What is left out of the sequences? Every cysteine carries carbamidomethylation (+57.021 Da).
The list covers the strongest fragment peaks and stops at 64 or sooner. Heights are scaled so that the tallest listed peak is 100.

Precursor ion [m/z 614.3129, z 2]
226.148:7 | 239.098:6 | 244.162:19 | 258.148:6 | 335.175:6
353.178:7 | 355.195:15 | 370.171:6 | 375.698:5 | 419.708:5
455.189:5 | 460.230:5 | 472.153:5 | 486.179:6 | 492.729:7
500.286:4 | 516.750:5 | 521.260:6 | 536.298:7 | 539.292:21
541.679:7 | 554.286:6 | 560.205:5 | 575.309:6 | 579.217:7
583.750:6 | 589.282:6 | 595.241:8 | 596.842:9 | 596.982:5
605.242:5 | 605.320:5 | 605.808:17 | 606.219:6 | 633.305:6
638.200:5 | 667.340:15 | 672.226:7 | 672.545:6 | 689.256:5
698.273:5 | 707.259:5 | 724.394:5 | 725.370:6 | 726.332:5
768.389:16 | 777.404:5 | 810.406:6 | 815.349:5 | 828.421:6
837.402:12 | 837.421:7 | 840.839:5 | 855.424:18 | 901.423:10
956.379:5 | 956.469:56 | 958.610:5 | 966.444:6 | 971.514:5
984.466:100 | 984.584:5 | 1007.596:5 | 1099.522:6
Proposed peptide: GIRPDQTSEPK (0.99)
Elemental formula: C51H86N16O19; Calculated monoisotopic mass: 1226.6255 Da; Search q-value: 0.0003; Precursor neutral mass: 1226.611 Da; Cleavage: one end was not made by the enzyme; Order not fixed by the main ion series: G1-R3, P4-D5, P10-K11
Annotation:
244.16 y2
355.20 y3-H2O
375.70 b7-H2O 2+
419.71 b8-NH3 2+
460.23 y4
492.73 b9 2+
539.29 b5
605.32 parent-H2O 2+
605.81 parent-NH3 2+
667.34 b6
768.39 b7
837.42 b8-H2O
855.42 b8
901.42 y8
956.47 a9
966.44 b9-H2O
984.47 b9

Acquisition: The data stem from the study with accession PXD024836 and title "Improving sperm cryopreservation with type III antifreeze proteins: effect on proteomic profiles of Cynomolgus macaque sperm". Washed sperm were sonicated in lysis buffer, and protein was quantified by BCA and digested with trypsin. Peptides were separated on a 25 cm C18 column with a nanoElute UHPLC and analysed label-free on a timsTOF Pro in PASEF mode. The sample: organism: Macaca fascicularis; material: sperm. Enzyme used for proteolysis: trypsin. The instrument used was timsTOF Pro.